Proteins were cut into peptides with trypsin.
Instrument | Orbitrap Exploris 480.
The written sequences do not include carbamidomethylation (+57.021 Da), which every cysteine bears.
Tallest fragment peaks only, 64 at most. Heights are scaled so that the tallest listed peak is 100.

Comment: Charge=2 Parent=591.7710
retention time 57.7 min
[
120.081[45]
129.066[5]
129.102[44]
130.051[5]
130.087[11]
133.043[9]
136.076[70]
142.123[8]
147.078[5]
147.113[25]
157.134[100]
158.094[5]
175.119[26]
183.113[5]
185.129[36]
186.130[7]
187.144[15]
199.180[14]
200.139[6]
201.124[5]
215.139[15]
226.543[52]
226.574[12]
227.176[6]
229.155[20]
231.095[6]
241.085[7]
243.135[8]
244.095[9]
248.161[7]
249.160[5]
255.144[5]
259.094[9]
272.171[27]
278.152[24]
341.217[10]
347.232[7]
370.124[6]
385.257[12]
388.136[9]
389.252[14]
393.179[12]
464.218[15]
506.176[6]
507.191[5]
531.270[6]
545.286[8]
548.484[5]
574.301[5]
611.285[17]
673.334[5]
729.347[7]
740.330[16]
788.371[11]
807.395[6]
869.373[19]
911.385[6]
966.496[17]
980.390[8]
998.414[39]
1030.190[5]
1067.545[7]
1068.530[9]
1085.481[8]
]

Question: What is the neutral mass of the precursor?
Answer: Computed: 1181.527 Da. Method: (m/z − 1.00728) × 2.

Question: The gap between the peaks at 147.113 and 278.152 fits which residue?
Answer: The spacing of 131.039 matches methionine (M), whose residue mass is 131.040.

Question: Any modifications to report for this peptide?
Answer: Modifications to report: none.

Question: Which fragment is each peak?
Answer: 147.113 (y1); 278.152 (y2); 393.179 (y3); 464.218 (y4); 611.285 (y5); 740.330 (y6); 869.373 (y7); 998.414 (y8); 185.129 (b2); 129.102 (y1-H2O); 130.087 (y1-NH3); 980.390 (y8-H2O); 157.134 (a2); 370.124 (EEE-H2O internal); 388.136 (EEE internal); 120.081 (immonium F); 186.130 (b2 isotope)

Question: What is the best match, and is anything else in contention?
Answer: ALEEEFADMK
Chance of being right: 0.99

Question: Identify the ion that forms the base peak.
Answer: The signal at m/z 157.134 corresponds to a2, namely the first 2 residues (AL), charge 1+, minus CO.

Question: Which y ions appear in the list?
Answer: y1, y2, y3, y4, y5, y6, y7 and y8.

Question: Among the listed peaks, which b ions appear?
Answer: b2.

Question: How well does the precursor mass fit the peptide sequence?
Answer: The deviation from the calculated m/z of 591.7710 is 0.0 ppm.